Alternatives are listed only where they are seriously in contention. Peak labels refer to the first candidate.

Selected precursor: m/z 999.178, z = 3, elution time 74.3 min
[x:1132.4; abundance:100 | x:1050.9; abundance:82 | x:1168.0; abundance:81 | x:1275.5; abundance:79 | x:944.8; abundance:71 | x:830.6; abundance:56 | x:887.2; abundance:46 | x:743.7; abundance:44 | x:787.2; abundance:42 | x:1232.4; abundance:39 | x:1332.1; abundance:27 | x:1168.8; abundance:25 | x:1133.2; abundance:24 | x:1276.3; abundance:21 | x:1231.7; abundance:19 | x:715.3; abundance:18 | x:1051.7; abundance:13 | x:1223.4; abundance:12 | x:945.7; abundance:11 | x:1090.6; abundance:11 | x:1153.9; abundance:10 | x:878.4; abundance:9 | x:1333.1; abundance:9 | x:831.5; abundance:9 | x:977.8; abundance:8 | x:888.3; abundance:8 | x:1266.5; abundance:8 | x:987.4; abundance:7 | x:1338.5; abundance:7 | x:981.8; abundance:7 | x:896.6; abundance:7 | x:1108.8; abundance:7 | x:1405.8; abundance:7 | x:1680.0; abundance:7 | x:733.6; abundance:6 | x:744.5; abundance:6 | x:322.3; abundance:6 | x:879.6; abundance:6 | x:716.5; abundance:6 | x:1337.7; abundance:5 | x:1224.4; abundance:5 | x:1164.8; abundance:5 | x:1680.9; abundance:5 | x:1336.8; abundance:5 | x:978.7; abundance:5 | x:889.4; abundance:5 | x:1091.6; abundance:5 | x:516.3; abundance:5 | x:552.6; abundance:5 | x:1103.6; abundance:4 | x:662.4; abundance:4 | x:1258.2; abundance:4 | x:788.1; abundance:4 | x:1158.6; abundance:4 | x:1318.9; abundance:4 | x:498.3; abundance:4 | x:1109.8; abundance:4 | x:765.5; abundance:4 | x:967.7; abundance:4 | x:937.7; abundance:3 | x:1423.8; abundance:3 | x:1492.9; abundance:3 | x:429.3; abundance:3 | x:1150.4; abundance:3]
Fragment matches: 322.3 (y2+ +FR), 1103.6 (y10+), 743.7 (y14++), 787.2 (y15++ +S), 830.6 (y16++ +S), 887.2 (y17++ +I), 944.8 (y18++ +D), 1050.9 (y20++ +VL), 1132.4 (y21++ +Y), 1168.0 (y22++ +A), 1231.7 (y23++ +Q), 1275.5 (y24++ +S), 1332.1 (y25++ +L), 662.4 (b6+), 896.6 (b8+ +AY), 1108.8 (b10+ +VL), 1336.8 (b12+ +DI), 1423.8 (b13+ +S), 1337.7 (b26++), 1158.6 (y22-H2O++), 429.3 (b4-H2O+), 516.3 (b5-H2O+), 715.3 (b7-H2O+), 1090.6 (b10-H2O+), 1223.4 (b11+ or y23-NH3++), 716.5 (b7-H2O+ 13C), 1109.8 (b10+ 13C)
Candidates:
- EGFLSQAYVLDISSPGLDRPLATAGDFR, strong
Elemental formula: C134H207N35O43 | Theoretical neutral mass: 2994.5087 Da | Share of listed intensity explained: 71% | Cleavages seen: 13 of 27 | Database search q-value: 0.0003 | Neutral mass: 2994.512 Da

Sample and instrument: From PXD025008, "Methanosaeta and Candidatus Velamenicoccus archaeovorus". Recorded for this sample: run type: fraction series; organism: Methanosaeta and Candidatus Velamenicoccus archaeovorus (enrichment culture); material: cells; medium: methanogenic medium with limonene as carbon source; fraction: gel slice 10. Protease used: trypsin. Which instrument and fragmentation? LTQ Orbitrap Velos and CID. Expect fragment mass errors of up to 0.5 m/z.